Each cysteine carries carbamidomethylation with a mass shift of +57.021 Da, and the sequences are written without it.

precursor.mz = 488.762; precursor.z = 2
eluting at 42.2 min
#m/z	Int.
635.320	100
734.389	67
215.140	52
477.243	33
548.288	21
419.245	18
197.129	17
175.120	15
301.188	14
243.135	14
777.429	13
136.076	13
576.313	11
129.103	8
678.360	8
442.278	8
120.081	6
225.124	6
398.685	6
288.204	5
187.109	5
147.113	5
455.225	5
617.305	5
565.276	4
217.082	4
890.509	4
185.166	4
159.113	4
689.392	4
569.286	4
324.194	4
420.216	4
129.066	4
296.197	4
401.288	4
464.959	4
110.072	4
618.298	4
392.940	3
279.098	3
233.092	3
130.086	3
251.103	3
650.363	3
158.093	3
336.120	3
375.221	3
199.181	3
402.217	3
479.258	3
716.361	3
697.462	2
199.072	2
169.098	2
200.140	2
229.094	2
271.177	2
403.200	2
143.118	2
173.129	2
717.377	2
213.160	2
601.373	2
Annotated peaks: {"y_1": 175.120, "y_2": 288.204, "y_3": 419.245, "y_4": 548.288, "y_5": 635.320, "y_6": 734.389, "b_2": 243.135, "y_1-NH3": 158.093, "y_2-NH3": 271.177, "y_3-NH3": 402.217, "y_5-H2O": 617.305, "y_5-NH3": 618.298, "b_2-H2O": 225.124, "b_3-H2O": 324.194, "a_2": 215.140, "VS-CO internal": 159.113, "VS-H2O internal": 169.098, "IV-CO internal": 185.166, "VS internal": 187.109, "SE-H2O internal": 199.072, "IV internal": 213.160, "SE internal": 217.082}
Likeliest peptide: Q(+0.98)IVSEMLR
Probability: 99%
Share of listed intensity explained: 59%
Backbone bonds with an ion: 6 of 7
Protein: AP-2 complex subunit alpha-1 (AP2A1, O95782)
Protein positions: 404-411
Measured neutral mass: 975.509 Da
Stretches of unproven order: Q1-I2

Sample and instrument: Biological source: Homo sapiens. The digest was prepared with trypsin. Fragmentation: HCD.